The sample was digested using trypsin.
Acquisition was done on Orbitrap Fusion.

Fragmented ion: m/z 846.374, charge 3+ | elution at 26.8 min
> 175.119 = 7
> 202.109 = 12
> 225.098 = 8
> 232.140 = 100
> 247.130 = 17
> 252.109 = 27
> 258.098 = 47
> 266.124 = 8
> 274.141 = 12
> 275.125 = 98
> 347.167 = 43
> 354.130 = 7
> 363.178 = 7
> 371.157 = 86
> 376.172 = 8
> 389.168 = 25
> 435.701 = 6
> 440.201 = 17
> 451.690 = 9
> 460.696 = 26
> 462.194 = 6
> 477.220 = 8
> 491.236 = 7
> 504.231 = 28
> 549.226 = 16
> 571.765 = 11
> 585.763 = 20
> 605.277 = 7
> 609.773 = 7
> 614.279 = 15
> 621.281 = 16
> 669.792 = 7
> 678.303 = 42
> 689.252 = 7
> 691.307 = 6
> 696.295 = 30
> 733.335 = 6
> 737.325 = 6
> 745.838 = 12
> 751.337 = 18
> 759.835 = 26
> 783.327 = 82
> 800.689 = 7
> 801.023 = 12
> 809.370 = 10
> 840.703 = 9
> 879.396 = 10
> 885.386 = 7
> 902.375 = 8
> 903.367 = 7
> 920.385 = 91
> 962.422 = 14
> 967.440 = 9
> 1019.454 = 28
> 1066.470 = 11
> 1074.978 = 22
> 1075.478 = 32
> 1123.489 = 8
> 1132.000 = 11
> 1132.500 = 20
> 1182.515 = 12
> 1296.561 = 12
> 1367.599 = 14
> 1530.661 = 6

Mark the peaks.
| m/z | ion |
|---|---|
| 175.12 | y(1) |
| 232.14 | y(2) |
| 347.17 | y(3) |
| 462.19 | y(4) |
| 549.23 | y(5) |
| 696.30 | y(6) |
| 783.33 | y(7) |
| 920.39 | y(8) |
| 460.70 | y(8)^2 |
| 1019.45 | y(9) |
| 1182.52 | y(10) |
| 1296.56 | y(11) |
| 1367.60 | y(12) |
| 1530.66 | y(13) |
| 962.42 | y(16)^2 |
| 1074.98 | y(18)^2 |
| 1132.00 | y(19)^2 |
| 800.69 | y(20)^3 |
| 275.13 | b(2) |
| 389.17 | b(3) |
| 614.28 | b(5) |
| 751.34 | b(6) |
| 376.17 | b(6)^2 |
| 879.40 | b(7) |
| 440.20 | b(7)^2 |
| 504.23 | b(8)^2 |
| 585.76 | b(9)^2 |
| 621.28 | b(10)^2 |
| 678.30 | b(11)^2 |
| 759.84 | b(12)^2 |
| 809.37 | b(13)^2 |
| 902.38 | y(8)-18 |
| 903.37 | y(8)-17 |
| 451.69 | y(8)-18^2 |
| 885.39 | y(15)-17^2 |
| 1066.47 | y(18)-17^2 |
| 1123.49 | y(19)-17^2 |
| 371.16 | b(3)-18 |
| 669.79 | b(11)-17^2 |
| 247.13 | a(2) |
| 840.70 | precursor-17^3 |
| 225.10 | int(HS) |
| 252.11 | int(HN) |
| 266.12 | int(QH) |
| 363.18 | int(PQH) |
| 477.22 | int(HNPQ) |
| 491.24 | int(PQHQ) |
| 801.02 | y(20)^3 iso1 |
| 1075.48 | y(18)^2 iso1 |
| 1132.50 | y(19)^2 iso1 |

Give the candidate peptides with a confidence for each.
* HHNPQHQQYANYVHSFSDDGR [99%]